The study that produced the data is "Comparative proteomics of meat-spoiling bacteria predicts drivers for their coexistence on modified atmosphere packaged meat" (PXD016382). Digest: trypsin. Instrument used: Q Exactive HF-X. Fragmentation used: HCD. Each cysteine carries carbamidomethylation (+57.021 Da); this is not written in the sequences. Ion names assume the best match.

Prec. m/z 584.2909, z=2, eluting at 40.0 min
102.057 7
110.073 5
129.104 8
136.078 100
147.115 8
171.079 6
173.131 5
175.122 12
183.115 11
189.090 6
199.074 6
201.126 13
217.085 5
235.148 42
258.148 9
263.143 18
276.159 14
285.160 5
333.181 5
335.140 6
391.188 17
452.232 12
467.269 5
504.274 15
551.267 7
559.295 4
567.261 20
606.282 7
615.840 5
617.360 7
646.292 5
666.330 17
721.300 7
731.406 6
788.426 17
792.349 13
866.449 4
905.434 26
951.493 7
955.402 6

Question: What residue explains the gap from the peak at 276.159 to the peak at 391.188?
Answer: The spacing of 115.029 matches aspartate (D), whose residue mass is 115.027.

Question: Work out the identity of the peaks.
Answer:
147.115 → y1+
276.159 → y2+
391.188 → y3+
504.274 → y4+
617.360 → y5+
731.406 → y6+
788.426 → y7+
951.493 → y8+
217.085 → b2+
129.104 → y1-H2O+
258.148 → y2-H2O+
199.074 → b2-H2O+
646.292 → b6-H2O+
102.057 → a1+
189.090 → a2+
285.160 → int(GNI)
335.140 → int(YGN)
136.078 → immonium Y

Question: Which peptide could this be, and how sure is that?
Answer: ESYGNIIDEK
Confidence: 99%

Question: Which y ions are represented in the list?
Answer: y1, y2, y3, y4, y5, y6, y7 and y8.